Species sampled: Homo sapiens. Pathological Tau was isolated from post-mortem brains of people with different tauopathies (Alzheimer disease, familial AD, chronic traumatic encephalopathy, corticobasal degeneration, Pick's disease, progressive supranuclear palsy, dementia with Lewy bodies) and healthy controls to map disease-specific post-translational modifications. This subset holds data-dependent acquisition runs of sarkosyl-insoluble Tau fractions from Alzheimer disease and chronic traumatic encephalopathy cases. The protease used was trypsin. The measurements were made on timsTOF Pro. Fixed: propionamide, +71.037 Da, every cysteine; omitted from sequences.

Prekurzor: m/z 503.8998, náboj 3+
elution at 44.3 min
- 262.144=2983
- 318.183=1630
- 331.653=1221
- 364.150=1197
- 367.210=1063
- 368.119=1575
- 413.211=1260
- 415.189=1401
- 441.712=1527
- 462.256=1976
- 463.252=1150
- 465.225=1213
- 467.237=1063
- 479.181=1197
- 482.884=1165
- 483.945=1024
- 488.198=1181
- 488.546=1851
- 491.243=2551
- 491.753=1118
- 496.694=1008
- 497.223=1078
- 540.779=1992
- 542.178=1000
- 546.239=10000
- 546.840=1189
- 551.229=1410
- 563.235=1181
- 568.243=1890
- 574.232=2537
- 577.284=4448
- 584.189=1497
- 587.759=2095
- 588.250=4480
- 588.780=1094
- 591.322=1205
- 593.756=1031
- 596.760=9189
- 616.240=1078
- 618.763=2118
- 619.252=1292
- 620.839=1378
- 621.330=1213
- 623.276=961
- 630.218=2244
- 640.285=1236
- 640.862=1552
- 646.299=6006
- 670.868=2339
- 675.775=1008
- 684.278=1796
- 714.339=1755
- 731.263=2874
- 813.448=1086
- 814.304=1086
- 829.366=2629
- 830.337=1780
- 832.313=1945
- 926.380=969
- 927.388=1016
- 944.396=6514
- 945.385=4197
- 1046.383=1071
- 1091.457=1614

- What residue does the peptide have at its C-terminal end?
  Lysine [K].

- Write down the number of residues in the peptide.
  Length: 13 residues.

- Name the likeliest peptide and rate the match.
  AFVTFDDHDTVDK
Chance of being right: 99%

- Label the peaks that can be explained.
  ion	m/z
y2+	262.144
b3+	318.183
int. TFD	364.150
int. DDH	368.119
y7++	415.189
y4+	462.256
int. TFDD	479.181
y9++	546.239
y5+	577.284
y10-H2O++	587.759
y10-NH3++	588.250
y10++	596.760
y11++	646.299
y6+	714.339
y7+	829.366
y8-H2O+	926.380
y8-H2O+ isotope	927.388
y8+	944.396
y9+	1091.457